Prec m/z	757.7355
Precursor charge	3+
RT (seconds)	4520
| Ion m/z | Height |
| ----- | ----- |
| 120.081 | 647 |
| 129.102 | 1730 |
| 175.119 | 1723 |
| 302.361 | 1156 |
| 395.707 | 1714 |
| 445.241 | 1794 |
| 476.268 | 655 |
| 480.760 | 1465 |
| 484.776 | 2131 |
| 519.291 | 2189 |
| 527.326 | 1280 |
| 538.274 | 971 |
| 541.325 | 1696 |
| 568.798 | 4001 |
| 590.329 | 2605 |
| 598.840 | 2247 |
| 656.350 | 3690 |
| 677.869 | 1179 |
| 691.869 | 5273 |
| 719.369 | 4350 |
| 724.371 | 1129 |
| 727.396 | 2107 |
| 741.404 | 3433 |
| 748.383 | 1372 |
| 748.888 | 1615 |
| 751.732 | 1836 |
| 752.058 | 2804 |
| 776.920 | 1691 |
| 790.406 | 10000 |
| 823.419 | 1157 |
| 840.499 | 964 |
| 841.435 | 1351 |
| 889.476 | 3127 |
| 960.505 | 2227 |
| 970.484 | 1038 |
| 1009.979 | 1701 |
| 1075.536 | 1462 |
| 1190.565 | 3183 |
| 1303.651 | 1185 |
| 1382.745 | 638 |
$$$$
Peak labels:
mz,ion
175.119,y1 +R
519.291,y4 +SKE
590.329,y5 +A
719.369,y6 +E
790.406,y7 +A
395.707,y7++
889.476,y8 +V
445.241,y8++
960.505,y9 +A
480.760,y9++
1075.536,y10 +D
538.274,y10++
1190.565,y11 +D
1303.651,y12 +L
527.326,b4
840.499,b7 +LEA
484.776,b8++ +Q
541.325,b9++ +L
598.840,b10++ +D
656.350,b11++ +D
1382.745,b12 +A
691.869,b12++
741.404,b13++ +V
776.920,b14++ +A
841.435,b15++ +E
476.268,b8-NH3++
751.732,precursor-H2O+++
752.058,precursor-NH3+++
Peptide: LRKELEAQLDDAVAEASKER (high)
Modified residues: none
Elemental formula: C95H163N29O35
Mass error: -0.9 ppm
Explained intensity: 78%
Bonds covered: 12 of 19
Observed mass: 2270.185 Da
Order not fixed by the main ion series: L1-E4, L5-A7, S17-E19

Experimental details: This one is from Homo sapiens. The peptides come from proteins digested with trypsin. Note that fragmentation was by HCD.